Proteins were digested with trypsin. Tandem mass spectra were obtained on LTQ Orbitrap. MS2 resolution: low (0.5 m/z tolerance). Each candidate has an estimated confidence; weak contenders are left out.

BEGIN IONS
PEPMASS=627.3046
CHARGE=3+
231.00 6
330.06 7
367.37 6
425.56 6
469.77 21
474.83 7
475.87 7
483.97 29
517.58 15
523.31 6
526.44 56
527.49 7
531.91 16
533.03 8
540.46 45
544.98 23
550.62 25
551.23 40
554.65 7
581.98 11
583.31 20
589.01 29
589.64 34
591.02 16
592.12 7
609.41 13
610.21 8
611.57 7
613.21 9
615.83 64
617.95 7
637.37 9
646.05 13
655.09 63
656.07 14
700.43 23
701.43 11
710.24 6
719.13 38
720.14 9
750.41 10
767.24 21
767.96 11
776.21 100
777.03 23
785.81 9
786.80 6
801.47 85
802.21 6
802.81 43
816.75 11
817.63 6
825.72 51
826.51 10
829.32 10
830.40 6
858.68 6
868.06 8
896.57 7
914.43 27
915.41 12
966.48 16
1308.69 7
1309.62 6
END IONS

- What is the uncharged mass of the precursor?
  1878.892 Da, the result of (m/z minus 1.00728) times 3.

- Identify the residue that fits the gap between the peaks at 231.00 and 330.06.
  The interval measures 99.06 and matches valine (V), residue mass 99.07.

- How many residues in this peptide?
  Its length is 16 residues.

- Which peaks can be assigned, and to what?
  b2 231.00
b3 330.06
y3 367.37
b8-H2O²⁺ 474.83
b8²⁺ 483.97
y9²⁺ 526.44
b9²⁺ 540.46
b10-H2O²⁺ 581.98
y15³⁺ 589.01
b10²⁺ 591.02
y5 613.21
y11-H2O²⁺ 646.05
y11²⁺ 655.09
y6 700.43
y6 13C 701.43
y12²⁺ 719.13
y13²⁺ 776.21
b14²⁺ 785.81
y7 801.47
y14²⁺ 825.72
b7 829.32
b7 13C 830.40
b15-H2O²⁺ 858.68
y8-H2O 896.57
y8 914.43
y8 13C 915.41
b8 966.48
y11 1308.69
y11 13C 1309.62

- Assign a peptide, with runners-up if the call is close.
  {"DDVNKPC[Carbamidomethyl]HLTSFVGYK": 0.99}

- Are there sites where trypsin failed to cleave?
  There are none.

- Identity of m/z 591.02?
  At m/z 591.02: b10²⁺, corresponding to the first 10 residues (DDVNKPCHLT), charge 2+.

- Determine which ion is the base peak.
  For m/z 776.21, the assignment is y13²⁺: the last 13 residues (NKPCHLTSFVGYK), charge 2+.

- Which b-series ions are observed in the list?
  b2, b3, b7, b8, b9, b10 and b14.